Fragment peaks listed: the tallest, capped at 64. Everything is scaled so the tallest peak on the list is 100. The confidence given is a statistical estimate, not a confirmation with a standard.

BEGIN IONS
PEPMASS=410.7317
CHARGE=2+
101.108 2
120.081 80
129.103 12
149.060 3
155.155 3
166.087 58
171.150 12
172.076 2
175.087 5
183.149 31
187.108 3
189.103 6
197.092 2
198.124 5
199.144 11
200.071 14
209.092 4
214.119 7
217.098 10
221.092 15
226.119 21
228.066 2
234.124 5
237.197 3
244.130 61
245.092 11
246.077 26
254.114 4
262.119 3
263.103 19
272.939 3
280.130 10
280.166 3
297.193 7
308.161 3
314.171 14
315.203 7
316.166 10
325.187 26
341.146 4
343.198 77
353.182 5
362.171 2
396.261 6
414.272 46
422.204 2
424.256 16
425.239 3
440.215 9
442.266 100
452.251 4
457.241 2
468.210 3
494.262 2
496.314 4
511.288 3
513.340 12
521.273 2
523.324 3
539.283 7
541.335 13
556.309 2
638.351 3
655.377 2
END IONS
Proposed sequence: KDVVVNF
Certainty: 0.99
Modified residues: none
Chemical formula: C38H61N9O11
Calculated mass: 819.4491 Da
Backbone bonds with an ion: 5 of 6
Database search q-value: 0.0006
Order taken from the database: K1-D2
Annotation: y1 166.087, y2 280.130, b2 244.130, b3 343.198, b4 442.266, b5 541.335, b6 655.377, y2-H2O 262.119, y2-NH3 263.103, y3-NH3 362.171, b2-H2O 226.119, b3-H2O 325.187, b4-H2O 424.256, b4-NH3 425.239, b5-H2O 523.324, b6-NH3 638.351, a1 101.108, a3 315.203, a4 414.272, a5 513.340, int VV-CO 171.150, int VV 199.144, int VN 214.119, int DVV 314.171, immonium F 120.081

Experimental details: The sample originates from Caenorhabditis elegans. Conditions of this sample: strain: syp-4::ha(ie29); gfp::cosa-1(meIs8); genotype: HA-tagged SYP-4, GFP-tagged COSA-1; material: meiotic nuclei from germline; time: young adult (48 hours after L1); medium: peptone-enriched nematode growth medium with E. coli OP50; treatment: bait: anti-HA antibody (SYP-4::HA); extract: anti-HA immunoprecipitation, in-gel digestion. Cleavage enzyme: chymotrypsin.